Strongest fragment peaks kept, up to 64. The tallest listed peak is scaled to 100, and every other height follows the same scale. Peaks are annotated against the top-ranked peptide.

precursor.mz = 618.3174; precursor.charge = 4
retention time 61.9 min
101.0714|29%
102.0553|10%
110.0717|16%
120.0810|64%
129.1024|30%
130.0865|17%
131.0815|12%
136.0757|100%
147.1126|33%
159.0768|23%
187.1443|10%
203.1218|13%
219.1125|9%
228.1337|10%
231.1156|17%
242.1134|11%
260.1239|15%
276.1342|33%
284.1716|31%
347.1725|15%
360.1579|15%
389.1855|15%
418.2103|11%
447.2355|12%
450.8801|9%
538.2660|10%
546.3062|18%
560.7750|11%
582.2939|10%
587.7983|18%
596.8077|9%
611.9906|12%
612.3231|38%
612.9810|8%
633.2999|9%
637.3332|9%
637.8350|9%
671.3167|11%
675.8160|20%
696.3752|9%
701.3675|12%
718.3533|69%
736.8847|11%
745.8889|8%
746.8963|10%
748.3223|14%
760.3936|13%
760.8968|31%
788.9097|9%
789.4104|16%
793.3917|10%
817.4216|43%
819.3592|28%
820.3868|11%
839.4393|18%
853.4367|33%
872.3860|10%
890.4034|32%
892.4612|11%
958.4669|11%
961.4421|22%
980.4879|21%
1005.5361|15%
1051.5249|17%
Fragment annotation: y1 +K at 147.1126, y3 +HY at 447.2355, y4 +V at 546.3062, y6 +GD at 718.3533, y7 +V at 817.4216, y8 +Y at 980.4879, y9 +A at 1051.5249, b2 +TG at 159.0768, b3 +T at 260.1239, b11^2 at 596.8077, b14^2 +VQA at 745.8889, y1-18 at 129.1024, y1-17 at 130.0865, b3-18 at 242.1134, b10-18^2 at 538.2660, b11-18^2 at 587.7983, b12-18^2 at 637.3332, b13-18^2 at 701.3675, b14-18^2 at 736.8847, a2 at 131.0815, imm(Q) at 101.0714, imm(H) at 110.0717, imm(Y) at 136.0757, b12-18^2 iso1 at 637.8350
Suggested sequence: TGTLTTNRM(ox)TVVQAYVGDVHYK
Est. probability: 0.90
Close rivals: none
Modifications: oxidation on M9
Elemental formula: C107H172N30O35S
Mass error: +3.3 ppm
Matched intensity: 45%
Bonds covered: 10 of 21
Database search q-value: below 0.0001
Protein match: Plasma membrane calcium-transporting ATPase 2 (Atp2b2, Q9R0K7)
Location: 456-477
Species: Mus musculus
Observed mass: 2469.240 Da
Order taken from the database: T1-G2, L4-V11, V12-Q13, G17-D18, H20-Y21

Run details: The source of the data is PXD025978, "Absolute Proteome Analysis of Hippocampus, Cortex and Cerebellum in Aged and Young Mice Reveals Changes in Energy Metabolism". The sample originates from Mus musculus. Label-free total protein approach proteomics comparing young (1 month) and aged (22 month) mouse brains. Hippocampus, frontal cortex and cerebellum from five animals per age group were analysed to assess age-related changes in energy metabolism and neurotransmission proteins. Sample conditions: strain: C57BL/10J; extract: SDS lysate, MED FASP LysC and trypsin digest. The digest was prepared with trypsin. Instrument used: Q Exactive HF. Fragmentation used: HCD.